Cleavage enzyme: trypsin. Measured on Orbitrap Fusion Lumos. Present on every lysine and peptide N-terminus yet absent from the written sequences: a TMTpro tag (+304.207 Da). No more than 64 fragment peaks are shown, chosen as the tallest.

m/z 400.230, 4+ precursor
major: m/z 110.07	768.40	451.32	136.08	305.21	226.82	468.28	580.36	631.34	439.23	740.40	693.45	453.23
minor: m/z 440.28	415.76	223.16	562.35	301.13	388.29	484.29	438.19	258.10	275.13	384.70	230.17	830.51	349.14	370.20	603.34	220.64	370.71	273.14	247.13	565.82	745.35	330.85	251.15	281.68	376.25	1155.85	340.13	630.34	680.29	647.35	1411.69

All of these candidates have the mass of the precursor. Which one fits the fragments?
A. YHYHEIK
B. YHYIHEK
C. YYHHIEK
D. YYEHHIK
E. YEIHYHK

Answer C: YYHHIEK.

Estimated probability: 99%
Peak identities: 110.07 imm H | 136.08 imm Y | 223.16 internal-HI-CO | 247.13 internal-HH-CO | 251.15 internal-HI | 273.14 internal-YH-CO | 275.13 internal-HH | 281.68 y2-H2O²⁺ | 301.13 internal-YH | 305.21 whole tag | 384.70 b3²⁺ | 415.76 y4²⁺ | 438.19 internal-YHH | 440.28 a1 | 451.32 y1 | 453.23 b4²⁺ | 468.28 b1 | 484.29 y5²⁺ | 562.35 y2-H2O | 565.82 y6²⁺ | 580.36 y2 | 603.34 a2 | 631.34 b2 | 693.45 y3 | 740.40 a3 | 768.40 b3 | 830.51 y4